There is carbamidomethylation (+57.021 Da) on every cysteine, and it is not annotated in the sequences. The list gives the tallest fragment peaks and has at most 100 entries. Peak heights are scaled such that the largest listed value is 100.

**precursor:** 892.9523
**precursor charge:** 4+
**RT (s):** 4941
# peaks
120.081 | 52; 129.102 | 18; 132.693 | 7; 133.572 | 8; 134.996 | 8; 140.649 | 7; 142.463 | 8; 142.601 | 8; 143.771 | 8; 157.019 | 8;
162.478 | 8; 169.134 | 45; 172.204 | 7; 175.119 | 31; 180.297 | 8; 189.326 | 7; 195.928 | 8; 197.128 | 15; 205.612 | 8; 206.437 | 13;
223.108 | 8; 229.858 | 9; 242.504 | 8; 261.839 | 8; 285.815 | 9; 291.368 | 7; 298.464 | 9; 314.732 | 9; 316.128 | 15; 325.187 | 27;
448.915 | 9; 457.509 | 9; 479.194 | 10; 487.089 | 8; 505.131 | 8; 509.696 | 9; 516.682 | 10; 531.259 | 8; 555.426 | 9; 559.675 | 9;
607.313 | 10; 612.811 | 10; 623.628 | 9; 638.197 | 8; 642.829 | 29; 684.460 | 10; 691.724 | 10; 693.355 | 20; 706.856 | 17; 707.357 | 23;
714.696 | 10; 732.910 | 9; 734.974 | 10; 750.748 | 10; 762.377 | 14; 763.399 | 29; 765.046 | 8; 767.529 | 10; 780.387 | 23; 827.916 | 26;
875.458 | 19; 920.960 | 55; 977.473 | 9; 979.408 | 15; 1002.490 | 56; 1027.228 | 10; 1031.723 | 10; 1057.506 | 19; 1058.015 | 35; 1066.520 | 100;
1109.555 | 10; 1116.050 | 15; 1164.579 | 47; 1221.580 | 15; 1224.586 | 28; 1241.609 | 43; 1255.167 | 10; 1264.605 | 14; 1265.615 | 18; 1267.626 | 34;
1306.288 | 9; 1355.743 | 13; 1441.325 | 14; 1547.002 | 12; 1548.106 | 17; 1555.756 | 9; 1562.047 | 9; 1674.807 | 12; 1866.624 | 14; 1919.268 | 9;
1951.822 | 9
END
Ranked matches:
- KASYSGVSLFSNPVQYWEIQPSTFRCVYVR (90%)
PTMs: only the fixed ones
Elemental formula: C164H242N42O46S
Precursor mass error: +5.4 ppm
Intensity explained: 57%
Backbone bonds with an ion: 12 of 29
Taxon: Homo sapiens
Order not fixed by the main ion series: K1-V7, L9-N12, P21-V29
Labelled peaks: 1066.520 y16 2+ | 1002.490 y15 2+ | 920.960 y14 2+ | 120.081 immonium F | 1164.579 y18 2+ | 169.134 int. PV-CO | 1241.609 b12 | 1058.015 y16-NH3 2+ | 1267.626 y10-NH3 | 175.119 y1 | 642.829 y10 2+ | 763.399 y12 2+ | 1224.586 b12-NH3 | 325.187 int. PVQ | 827.916 y13 2+ | 780.387 b8 | 707.357 y11 2+ iso1 | 693.355 b7 | 875.458 b9-H2O | 1057.506 y16-H2O 2+ | 706.856 y11 2+ | 197.128 int. PV | 316.128 int. WE | 1116.050 y17 2+ | 762.377 b8-H2O | 479.194 int. YWE | 1109.555 b11-H2O

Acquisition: Sample origin: Homo sapiens. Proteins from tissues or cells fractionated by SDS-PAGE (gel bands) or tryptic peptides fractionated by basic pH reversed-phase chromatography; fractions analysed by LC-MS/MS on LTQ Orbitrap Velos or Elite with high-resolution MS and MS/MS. Sample conditions: clinical group: histologically normal; time: adult; material: gallbladder; extract: basic reversed-phase peptide fractionation; method: basic reversed-phase fractionation, LTQ Orbitrap Elite; fraction: 10. Digestion of the proteins employed trypsin. Fragmentation was done with HCD.